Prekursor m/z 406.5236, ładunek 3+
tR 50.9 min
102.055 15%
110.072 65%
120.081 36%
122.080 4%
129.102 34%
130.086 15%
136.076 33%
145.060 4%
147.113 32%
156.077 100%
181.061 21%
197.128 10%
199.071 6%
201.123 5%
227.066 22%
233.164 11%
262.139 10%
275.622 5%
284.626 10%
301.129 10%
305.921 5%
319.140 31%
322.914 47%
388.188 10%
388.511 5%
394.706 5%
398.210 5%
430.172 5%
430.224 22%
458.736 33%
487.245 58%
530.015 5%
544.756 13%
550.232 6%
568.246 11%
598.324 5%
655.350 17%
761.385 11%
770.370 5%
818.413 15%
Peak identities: 102.055 [a(1)] | 110.072 [immonium H] | 136.076 [immonium Y] | 156.077 [y(1)] | 227.066 [b(2)-18] | 284.626 [b(6)-18(2+)] | 301.129 [y(2)-18] | 319.140 [y(2)] | 394.706 [y(6)(2+)] | 430.172 [y(3)-18] | 430.224 [y(7)(2+)] | 458.736 [y(8)(2+)] | 487.245 [y(9)(2+)] | 544.756 [y(10)(2+)] | 568.246 [b(6)-18]
Possible identities:
1) EN(deam)GGARLAEYH | confident
Elemental formula: C51H76N16O19
Error: +1.4 ppm
Backbone bonds with an ion: 7 of 10
From protein: Apolipoprotein A-I (APOA1, P02647)
Species: Homo sapiens

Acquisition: Taxonomy: Homo sapiens. Sample details: material: colorectal tissue, microdissected cells (FFPE); clinical group: cancer. Fragment ions were generated by HCD.